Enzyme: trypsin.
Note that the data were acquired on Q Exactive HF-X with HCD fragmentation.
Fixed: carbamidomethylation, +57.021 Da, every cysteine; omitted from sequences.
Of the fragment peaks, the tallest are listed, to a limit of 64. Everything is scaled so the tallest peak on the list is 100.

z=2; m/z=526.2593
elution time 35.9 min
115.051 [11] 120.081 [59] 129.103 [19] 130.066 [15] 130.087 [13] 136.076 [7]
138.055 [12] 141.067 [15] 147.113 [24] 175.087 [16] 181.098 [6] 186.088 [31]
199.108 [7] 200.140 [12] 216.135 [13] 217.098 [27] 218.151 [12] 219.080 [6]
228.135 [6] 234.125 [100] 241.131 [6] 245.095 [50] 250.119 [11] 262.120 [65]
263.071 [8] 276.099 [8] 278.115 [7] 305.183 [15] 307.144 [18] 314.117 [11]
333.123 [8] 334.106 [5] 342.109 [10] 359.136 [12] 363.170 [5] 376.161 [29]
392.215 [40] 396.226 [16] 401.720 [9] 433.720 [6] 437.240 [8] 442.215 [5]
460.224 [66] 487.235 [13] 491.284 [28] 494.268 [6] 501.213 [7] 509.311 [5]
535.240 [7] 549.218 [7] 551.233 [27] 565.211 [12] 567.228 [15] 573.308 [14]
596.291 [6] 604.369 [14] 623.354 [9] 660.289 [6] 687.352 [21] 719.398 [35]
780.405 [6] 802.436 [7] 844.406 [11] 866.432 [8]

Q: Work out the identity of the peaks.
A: b2 (115.05), y1-H2O (129.10), y1-NH3 (130.09), y1 (147.11), b3 (186.09), y2-H2O (200.14), y2 (218.15), y3 (305.18), b4 (333.12), int(AM[Oxidation]D) (334.11), y4 (392.22), y8-CH4SO++ (401.72), y8++ (433.72), y5 (491.28), y6 (604.37), y7 (719.40), y8-CH4SO (802.44), y8 (866.43)

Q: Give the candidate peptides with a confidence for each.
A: GGAM[Oxidation]DLVSSAK [near certain, 99%]

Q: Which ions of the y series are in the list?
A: y1, y2, y3, y4, y5, y6, y7 and y8.